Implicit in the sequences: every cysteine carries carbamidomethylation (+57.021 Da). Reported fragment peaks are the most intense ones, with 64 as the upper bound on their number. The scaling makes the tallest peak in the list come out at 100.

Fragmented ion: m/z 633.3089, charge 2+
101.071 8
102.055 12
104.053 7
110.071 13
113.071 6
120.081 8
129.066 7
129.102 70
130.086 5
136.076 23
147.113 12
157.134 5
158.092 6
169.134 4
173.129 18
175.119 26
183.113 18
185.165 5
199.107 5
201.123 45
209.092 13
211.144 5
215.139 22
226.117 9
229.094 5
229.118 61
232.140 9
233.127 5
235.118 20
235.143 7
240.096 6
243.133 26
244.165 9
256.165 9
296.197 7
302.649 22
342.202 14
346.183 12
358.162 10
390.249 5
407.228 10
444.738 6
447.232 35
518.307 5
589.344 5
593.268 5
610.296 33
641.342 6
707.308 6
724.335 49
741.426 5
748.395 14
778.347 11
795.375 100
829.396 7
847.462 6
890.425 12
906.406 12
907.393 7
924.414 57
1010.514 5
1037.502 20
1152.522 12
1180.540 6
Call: LDLEANYTNGR, 99%
Mods: none
Calculated mass: 1264.6048 Da
Matched intensity: 61%
Bond coverage: 10 of 10
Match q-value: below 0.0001
Measured neutral mass: 1264.603 Da
Ions assigned:
795.38  y7+
229.12  b2+
924.41  y8+
724.34  y6+
201.12  a2+
447.23  y4+
610.30  y5+
243.13  int LE
175.12  y1+
136.08  imm(Y)
215.14  int LE-CO
1037.50  y9+
342.20  b3+
346.18  y3+
906.41  y8-H2O+
1152.52  y10+
102.06  imm(E)
778.35  y7-NH3+
358.16  int DLE
232.14  y2+
907.39  y8-NH3+
707.31  y6-NH3+
158.09  y1-NH3+
593.27  y5-NH3+

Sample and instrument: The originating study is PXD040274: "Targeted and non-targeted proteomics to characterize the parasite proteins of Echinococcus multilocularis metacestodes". Sample origin: Echinococcus multilocularis. Conditions of this sample: material: metacestode vesicle tissue; method: nanoLC C18, Q Exactive, data-dependent label-free. Proteins were proteolysed with trypsin. The peptide ions were fragmented by HCD.